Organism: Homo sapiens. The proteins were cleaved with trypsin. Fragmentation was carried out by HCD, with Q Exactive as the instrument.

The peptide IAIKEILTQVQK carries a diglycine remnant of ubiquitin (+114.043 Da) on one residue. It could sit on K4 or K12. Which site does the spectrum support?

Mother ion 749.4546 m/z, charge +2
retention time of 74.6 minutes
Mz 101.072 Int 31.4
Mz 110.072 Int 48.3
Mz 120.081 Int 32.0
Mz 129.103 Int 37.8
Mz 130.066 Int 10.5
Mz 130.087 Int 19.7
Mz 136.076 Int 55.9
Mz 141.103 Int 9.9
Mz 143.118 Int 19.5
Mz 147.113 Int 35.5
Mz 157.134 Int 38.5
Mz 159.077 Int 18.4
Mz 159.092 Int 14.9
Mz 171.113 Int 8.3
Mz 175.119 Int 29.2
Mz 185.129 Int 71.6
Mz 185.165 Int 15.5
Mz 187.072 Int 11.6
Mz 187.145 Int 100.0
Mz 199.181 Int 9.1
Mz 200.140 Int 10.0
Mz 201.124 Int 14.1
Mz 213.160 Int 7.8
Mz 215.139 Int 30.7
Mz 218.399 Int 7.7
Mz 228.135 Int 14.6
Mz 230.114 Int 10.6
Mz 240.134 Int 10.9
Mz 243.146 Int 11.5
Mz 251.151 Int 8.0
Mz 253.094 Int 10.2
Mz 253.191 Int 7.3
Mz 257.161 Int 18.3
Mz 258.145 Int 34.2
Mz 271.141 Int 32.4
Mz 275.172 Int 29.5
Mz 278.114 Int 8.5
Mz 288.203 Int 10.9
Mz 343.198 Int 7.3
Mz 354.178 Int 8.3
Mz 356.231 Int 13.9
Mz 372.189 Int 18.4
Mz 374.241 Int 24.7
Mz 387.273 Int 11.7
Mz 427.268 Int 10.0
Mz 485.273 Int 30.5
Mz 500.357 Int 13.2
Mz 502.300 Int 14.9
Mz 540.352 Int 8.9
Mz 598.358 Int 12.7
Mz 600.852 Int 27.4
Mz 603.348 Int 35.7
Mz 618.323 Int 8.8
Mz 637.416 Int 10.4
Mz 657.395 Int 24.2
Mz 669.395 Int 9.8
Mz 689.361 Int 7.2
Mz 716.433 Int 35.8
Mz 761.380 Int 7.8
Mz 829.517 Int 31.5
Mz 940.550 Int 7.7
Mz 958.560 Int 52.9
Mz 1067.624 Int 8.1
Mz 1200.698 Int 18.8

The modified site is K4, giving IAIK(+114.04)EILTQVQK. The fragment evidence, y5+ at 603.348, y6+ at 716.433 and y8+ at 958.560, agrees with K4 but not with K12.

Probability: 0.99
Fragment matches: 101.072 [immonium Q], 129.103 [y1-H2O+], 130.087 [y1-NH3+], 147.113 [y1+], 157.134 [a2+], 185.129 [b2+], 187.145 [int LT-CO], 200.140 [int QV-CO], 215.139 [int LT], 228.135 [int QV], 230.114 [int TQ], 257.161 [y2-H2O+], 258.145 [y2-NH3+], 275.172 [y2+], 343.198 [int LTQ], 354.178 [int K(+114.04)E-H2O], 356.231 [y3-H2O+], 372.189 [int K(+114.04)E], 374.241 [y3+], 427.268 [int AIK(+114.04)], 485.273 [y4-NH3+], 502.300 [y4+], 540.352 [b4+], 598.358 [int IK(+114.04)EI], 600.852 [y9++], 603.348 [y5+], 657.395 [y10++], 669.395 [b5+], 716.433 [y6+], 829.517 [y7+], 940.550 [y8-H2O+], 958.560 [y8+], 1200.698 [y9+]